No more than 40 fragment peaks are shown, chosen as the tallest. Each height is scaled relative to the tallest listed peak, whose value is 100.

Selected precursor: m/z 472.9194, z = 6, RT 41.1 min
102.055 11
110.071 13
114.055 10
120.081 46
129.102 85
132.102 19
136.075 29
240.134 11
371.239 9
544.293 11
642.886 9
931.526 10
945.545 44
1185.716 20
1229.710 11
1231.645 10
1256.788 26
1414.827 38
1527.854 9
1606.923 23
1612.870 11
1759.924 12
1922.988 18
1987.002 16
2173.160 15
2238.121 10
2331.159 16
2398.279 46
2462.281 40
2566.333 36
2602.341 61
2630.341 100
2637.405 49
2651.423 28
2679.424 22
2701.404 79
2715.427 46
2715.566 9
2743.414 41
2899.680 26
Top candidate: [+42.0106]-AEKPKLHYFNARGRM[+15.9949]ESTRWLLA
How sure: 0.85
PTMs: acetylation on the N-terminus and oxidation on M15
Formula: C127H198N38O34S
Calculated monoisotopic mass: 2831.4653 Da
Explained intensity: 59%
Cleavages seen: 6 of 22
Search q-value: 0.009
Protein: Glutathione S-transferase A1 (GSTA1, P08263)
Species: Homo sapiens
Measured neutral mass: 2831.473 Da
Peak labels:
102.055 11 Imm-E
110.071 13 Imm-H
114.055 10 b1
120.081 46 Imm-F
129.102 85 unassigned
132.102 19 unassigned
136.075 29 Imm-Y
240.134 11 unassigned
371.239 9 unassigned
544.293 11 unassigned
642.886 9 unassigned
931.526 10 unassigned
945.545 44 unassigned
1185.716 20 unassigned
1229.710 11 unassigned
1231.645 10 y20^2+
1256.788 26 unassigned
1414.827 38 unassigned
1527.854 9 unassigned
1606.923 23 unassigned
1612.870 11 y14-CH4SO
1759.924 12 y15-CH4SO
1922.988 18 y16-CH4SO
1987.002 16 b16
2173.160 15 unassigned
2238.121 10 unassigned
2331.159 16 b19
2398.279 46 y20-CH4SO
2462.281 40 y20
2566.333 36 b21-CH4SO
2602.341 61 a21
2630.341 100 b21
2637.405 49 unassigned
2651.423 28 unassigned
2679.424 22 b22-CH4SO
2701.404 79 y22-H2O
2715.427 46 a22
2715.566 9 unassigned
2743.414 41 b22
2899.680 26 unassigned

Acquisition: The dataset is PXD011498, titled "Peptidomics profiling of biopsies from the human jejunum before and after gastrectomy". Derived from Homo sapiens. These peptides were analyzed without prior protease digestion. Measured on Q Exactive.